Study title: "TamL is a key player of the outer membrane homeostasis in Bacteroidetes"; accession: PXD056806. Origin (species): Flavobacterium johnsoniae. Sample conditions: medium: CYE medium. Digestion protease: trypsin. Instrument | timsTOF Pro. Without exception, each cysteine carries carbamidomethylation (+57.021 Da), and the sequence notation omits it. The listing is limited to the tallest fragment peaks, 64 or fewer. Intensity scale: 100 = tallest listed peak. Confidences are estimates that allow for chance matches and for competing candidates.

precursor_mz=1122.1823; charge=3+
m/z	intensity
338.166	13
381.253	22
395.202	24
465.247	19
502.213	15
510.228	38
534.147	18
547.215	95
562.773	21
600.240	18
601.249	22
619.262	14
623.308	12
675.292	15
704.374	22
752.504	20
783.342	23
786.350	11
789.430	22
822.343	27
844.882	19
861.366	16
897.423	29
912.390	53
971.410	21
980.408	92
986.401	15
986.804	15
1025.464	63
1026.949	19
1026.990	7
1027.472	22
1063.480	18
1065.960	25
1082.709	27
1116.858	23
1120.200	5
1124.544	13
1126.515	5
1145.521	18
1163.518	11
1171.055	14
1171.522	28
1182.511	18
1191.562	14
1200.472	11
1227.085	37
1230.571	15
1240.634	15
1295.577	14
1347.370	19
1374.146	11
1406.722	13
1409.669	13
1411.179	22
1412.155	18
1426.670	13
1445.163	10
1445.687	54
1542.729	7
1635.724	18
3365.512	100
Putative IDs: {"DMTQAAGFYNTLLECDEPALVIECLN[Deamidated]GYR": 0.90}
Elemental formula: C145H222N36O50S3
Calculated mass: 3363.5098 Da
Backbone bonds with an ion: 12 of 28
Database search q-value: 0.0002
Measured neutral mass: 3363.525 Da
Order not shown by the fragments: D1-Q4, G7-F8, Y9-L13, E14-L20, G27-R29
Labelled peaks:
547.215	b5
1025.464	y8
912.390	y7
510.228	y4
822.343	b8
395.202	y3
783.342	y6
562.773	y9^2
534.147	int(ECDE)
1182.511	b11-H2O
600.240	b6-H2O
1295.577	b12-H2O
1409.669	y24^2
1124.544	y9
1426.670	b13
623.308	y5
1374.146	y23^2
1445.163	y25^2